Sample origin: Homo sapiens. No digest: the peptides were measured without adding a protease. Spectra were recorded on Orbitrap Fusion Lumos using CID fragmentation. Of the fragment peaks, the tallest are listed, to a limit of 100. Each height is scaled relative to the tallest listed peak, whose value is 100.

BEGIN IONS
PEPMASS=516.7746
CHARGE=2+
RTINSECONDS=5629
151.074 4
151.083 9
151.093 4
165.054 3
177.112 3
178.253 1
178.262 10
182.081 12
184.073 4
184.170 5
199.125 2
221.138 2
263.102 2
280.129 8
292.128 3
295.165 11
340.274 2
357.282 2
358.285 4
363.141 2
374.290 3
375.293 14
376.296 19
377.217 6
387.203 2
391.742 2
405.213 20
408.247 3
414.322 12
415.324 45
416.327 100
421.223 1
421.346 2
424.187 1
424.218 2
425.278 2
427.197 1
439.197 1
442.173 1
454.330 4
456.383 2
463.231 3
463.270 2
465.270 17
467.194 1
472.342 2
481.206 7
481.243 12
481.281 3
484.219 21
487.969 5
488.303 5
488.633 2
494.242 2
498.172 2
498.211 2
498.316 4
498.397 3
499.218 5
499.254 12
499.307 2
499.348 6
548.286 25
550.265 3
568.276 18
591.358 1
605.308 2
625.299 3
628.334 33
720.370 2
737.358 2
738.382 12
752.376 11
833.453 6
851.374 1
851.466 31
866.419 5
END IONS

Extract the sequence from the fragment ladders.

Precursor m/z 516.7746 at 2+ works out to 1031.535 Da neutral mass.

y series, read from the C-terminus, beginning at water plus a proton (19.018):
y1 182.081: +163.063 = Y
y2 295.165: +113.084 = L/I
y3 408.247: +113.082 = L/I
y4 465.270: +57.023 = G
y5 628.334: +163.064 = Y
Step from the last y ion to MH+: 404.21 = residues left unassigned

For the b series, read from the N-terminus and start from a proton (1.007):
b ion 292.128: +291.121 = possibly Q + Y (order not shown)
b ion 405.213: +113.085 = L/I
b ion 568.276: +163.063 = Y
b ion 625.299: +57.023 = G
b ion 738.382: +113.083 = L/I
b ion 851.466: +113.084 = L/I
(MH+ - H2O) less the final b ion: 163.07 = Y

These steps get as far as <291.121>LYGLLY, leaving the gaps open. Any L could be I.

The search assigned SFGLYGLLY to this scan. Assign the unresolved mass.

291.121 Da is SFG, whose residues add up to 291.122.
Calculated mass 1031.533 Da; observed 1031.535 Da.

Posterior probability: 99%
Annotated peaks: 182.081 (y1), 295.165 (y2), 408.247 (y3), 465.270 (y4), 628.334 (y5), 292.128 (b3), 405.213 (b4), 568.276 (b5), 625.299 (b6), 738.382 (b7), 851.466 (b8), 387.203 (b4-H2O), 550.265 (b5-H2O), 720.370 (b7-H2O), 833.453 (b8-H2O), 377.217 (a4), 481.243 (internal FGLY)